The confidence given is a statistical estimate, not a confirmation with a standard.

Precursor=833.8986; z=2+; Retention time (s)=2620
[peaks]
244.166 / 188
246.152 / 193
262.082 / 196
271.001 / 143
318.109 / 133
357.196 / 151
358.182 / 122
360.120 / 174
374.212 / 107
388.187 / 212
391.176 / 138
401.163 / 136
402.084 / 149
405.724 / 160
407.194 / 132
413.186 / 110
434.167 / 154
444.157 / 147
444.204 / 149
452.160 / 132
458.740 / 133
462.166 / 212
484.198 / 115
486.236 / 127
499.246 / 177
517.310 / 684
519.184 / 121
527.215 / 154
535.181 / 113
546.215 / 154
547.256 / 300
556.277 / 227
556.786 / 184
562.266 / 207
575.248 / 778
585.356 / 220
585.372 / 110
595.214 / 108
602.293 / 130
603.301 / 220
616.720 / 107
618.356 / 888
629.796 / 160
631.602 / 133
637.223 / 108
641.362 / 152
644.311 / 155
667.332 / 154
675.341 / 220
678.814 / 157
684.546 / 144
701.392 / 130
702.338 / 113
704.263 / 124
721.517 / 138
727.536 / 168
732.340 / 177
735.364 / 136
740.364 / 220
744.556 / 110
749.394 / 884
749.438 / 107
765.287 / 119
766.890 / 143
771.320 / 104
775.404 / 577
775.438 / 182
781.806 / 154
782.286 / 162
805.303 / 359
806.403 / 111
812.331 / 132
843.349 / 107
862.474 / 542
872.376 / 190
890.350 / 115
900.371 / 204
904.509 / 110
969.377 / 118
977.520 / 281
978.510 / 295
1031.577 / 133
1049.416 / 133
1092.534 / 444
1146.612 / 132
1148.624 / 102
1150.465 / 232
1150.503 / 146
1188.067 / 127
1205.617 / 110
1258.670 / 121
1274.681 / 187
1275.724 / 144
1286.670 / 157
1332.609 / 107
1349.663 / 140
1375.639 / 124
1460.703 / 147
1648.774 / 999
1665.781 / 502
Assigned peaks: y2 = 246.152; y5 = 517.310; y6 = 618.356; y7 = 749.394; y8 = 862.474; y9 = 977.520; y10 = 1092.534; y11 = 1205.617; y13 = 1349.663; y13(2+) = 675.341; b3 = 318.109; b5 = 462.166; b6 = 575.248; b8 = 805.303; b10 = 1049.416; b11 = 1150.465; y14-H2O = 1460.703; b5-H2O = 444.157; b9-H2O = 900.371; a5 = 434.167; a6 = 547.256; int GIDD = 401.163
Sequence: GMESGIDDIMTSLAAR
Chance of being right: 99%
PTMs: none; Calculated monoisotopic mass: 1665.7702 Da; Matched intensity: 36%; Residues the ladder does not order: G1-E3, S4-G5, S12-A14, A15-R16

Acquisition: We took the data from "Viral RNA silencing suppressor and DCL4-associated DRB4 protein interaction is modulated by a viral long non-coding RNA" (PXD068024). Species sampled: Nicotiana benthamiana. Experimental condition: material: leaf; treatment: TurboID-EYFP-p14 (bait); extract: streptavidin enrichment of biotinylated proteins; dose: 200 µM biotin; time: 40 h post-infiltration plus 6 h biotin; method: timsTOF Pro 2, DDA. Protein cleavage by trypsin.